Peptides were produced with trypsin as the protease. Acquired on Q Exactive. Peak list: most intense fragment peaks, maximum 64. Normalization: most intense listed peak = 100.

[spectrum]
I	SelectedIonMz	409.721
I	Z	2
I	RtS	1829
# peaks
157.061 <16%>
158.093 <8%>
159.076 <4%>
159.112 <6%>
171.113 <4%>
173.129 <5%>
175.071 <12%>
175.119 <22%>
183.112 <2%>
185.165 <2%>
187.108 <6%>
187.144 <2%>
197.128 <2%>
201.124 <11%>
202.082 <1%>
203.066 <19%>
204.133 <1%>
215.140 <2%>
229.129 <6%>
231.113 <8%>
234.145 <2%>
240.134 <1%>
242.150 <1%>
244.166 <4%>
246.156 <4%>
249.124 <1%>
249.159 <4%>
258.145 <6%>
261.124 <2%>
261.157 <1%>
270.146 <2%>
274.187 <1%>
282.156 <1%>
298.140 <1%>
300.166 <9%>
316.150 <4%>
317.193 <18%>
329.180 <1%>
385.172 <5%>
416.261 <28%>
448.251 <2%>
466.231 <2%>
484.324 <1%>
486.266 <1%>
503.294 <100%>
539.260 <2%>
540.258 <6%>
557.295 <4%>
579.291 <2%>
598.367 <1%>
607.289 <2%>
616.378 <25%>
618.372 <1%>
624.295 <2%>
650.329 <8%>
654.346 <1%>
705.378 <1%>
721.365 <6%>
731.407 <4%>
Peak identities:
y1-NH3: 158.093
internal SV-CO: 159.112
internal VA: 171.113
internal IS-CO: 173.129
a2: 175.071
y1: 175.119
internal IS-H2O: 183.112
internal SV: 187.108
internal IS: 201.124
b2: 203.066
y2-NH3: 229.129
internal SVA-H2O: 240.134
internal VAA: 242.150
y2: 246.156
internal SVA: 258.145
b3-H2O: 298.140
y3-NH3: 300.166
b3: 316.150
y3: 317.193
internal SVAA: 329.180
b4-H2O: 385.172
y4: 416.261
y5-NH3: 486.266
y5: 503.294
y6-H2O: 598.367
y6: 616.378
y7: 731.407
Peptide: SDISVAAR (prob. 99%)
Formula: C33H59N11O13
Intensity explained: 77%
Cleavages seen: 7 of 7
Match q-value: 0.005
Observed mass: 817.427 Da
Order not shown by the fragments: none